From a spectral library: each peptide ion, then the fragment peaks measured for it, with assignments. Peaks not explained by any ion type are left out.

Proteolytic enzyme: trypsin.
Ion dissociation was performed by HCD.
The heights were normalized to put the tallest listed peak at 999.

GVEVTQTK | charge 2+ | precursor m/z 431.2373
101.071,198 (Imm-Q); 102.055,97 (Imm-E); 129.102,999 (a2); 130.086,79 (y1-NH3);
147.113,132 (y1); 157.097,163 (b2); 183.113,96 (internal-VT-H2O); 201.123,69 (internal-VT);
202.120,35 (internal-TQ-CO); 230.113,56 (internal-TQ); 248.160,121 (y2); 286.139,46 (b3);
359.193,47 (y3-NH3); 477.266,187 (y4); 576.333,115 (y5); 687.367,80 (y6-H2O);
705.378,219 (y6)
Estimated confidence: 0.99